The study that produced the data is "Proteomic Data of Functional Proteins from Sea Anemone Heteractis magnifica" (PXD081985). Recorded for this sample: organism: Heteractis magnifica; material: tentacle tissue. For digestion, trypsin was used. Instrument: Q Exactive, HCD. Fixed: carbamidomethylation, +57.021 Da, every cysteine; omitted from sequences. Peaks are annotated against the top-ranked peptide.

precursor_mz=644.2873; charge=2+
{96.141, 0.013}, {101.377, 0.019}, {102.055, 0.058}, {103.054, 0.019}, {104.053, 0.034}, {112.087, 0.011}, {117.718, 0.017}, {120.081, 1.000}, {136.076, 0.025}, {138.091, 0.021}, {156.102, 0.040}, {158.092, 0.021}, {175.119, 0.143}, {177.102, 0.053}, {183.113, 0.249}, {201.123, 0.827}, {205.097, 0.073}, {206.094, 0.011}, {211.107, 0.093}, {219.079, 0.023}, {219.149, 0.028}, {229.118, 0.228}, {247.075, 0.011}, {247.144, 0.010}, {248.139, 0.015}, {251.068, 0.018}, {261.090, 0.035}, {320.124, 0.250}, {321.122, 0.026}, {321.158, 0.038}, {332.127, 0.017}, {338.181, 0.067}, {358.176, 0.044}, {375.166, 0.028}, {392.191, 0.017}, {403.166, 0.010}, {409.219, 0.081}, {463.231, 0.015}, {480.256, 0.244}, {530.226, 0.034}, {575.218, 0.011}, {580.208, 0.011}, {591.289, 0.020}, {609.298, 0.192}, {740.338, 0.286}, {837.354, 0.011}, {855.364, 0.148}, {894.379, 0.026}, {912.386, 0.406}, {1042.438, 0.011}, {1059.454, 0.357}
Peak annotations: a1 (102.055), immonium M (104.053), immonium R-17 (112.087), immonium F (120.081), immonium Y (136.076), y1-17 (158.092), y1 (175.119), internal FG-28 (177.102), a2 (201.123), internal FG (205.097), b2-18 (211.107), internal DM-28 (219.079), internal VF-28 (219.149), b2 (229.118), internal DM (247.075), internal VF (247.144), internal ME (261.090), internal FGD (320.124), y2-17 (321.158), internal MEA (332.127), y2 (338.181), b3-18 (358.176), y3-17 (392.191), internal MEAA (403.166), y3 (409.219), y4-17 (463.231), y4 (480.256), y9(2+) (530.226), y5-18 (591.289), y5 (609.298), y6 (740.338), y7-18 (837.354), y7 (855.364), y8-18 (894.379), y8 (912.386), y9 (1059.454)
Possible peptides:
  EVFGDMEAAYR	high
PTMs: none
Monoisotopic mass: 1286.5601 Da
Bond coverage: 9 of 10
Observed mass: 1286.560 Da